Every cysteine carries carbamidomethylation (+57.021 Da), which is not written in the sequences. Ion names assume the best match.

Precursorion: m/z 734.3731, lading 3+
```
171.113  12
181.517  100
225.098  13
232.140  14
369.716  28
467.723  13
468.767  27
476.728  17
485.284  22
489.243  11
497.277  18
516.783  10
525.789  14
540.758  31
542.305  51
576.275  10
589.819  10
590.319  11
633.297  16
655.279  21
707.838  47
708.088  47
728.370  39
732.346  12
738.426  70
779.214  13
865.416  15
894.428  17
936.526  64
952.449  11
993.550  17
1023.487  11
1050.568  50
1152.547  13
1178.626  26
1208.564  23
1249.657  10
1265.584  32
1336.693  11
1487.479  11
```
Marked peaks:
* 225.098 = b2
* 232.140 = y2
* 369.716 = y8++
* 467.723 = b11-H2O++
* 468.767 = y10++
* 476.728 = b11++
* 485.284 = y5
* 497.277 = y11++
* 516.783 = y12-H2O++
* 525.789 = y12++
* 540.758 = b13++
* 542.305 = y6
* 576.275 = b14++
* 589.819 = y14++
* 590.319 = y14++ isotope
* 633.297 = b16++
* 655.279 = b8
* 728.370 = p-H2O+++
* 732.346 = b18++
* 738.426 = y8
* 865.416 = b10
* 936.526 = y10
* 952.449 = b11
* 993.550 = y11
* 1023.487 = b12
* 1050.568 = y12
* 1178.626 = y14
* 1208.564 = b15
* 1249.657 = y15
* 1265.584 = b16
* 1336.693 = y16
Top candidate: SHSGASAGPLSAGAGGPTPVGPGVGR
Estimated probability: 0.99
Modified residues: none; Chemical formula: C92H149N31O32; Theoretical neutral mass: 2200.0985 Da; Error: -0.5 ppm; Share of listed intensity explained: 73%; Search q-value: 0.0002; Protein: UBX domain-containing protein (CHLRE_06g293900v5, A0A2K3DQG3); Position in protein: 225-250; Protein's organism: Chlamydomonas reinhardtii

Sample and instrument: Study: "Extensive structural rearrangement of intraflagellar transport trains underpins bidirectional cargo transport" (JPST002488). This one is from Chlamydomonas reinhardtii. Recorded for this sample: strain: CC-4422 (dhc1b-3, mt+); genotype: dhc1b-3 temperature-sensitive dynein-2 heavy chain mutant; material: cilia; treatment: 34 °C for 10 hours, in situ DSSO cross-linking; medium: Tris-acetate-phosphate (TAP); extract: DSSO cross-linked peptides, size exclusion chromatography fraction; fraction: SEC C4. The enzyme used for digestion was trypsin. The data come from Orbitrap Eclipse.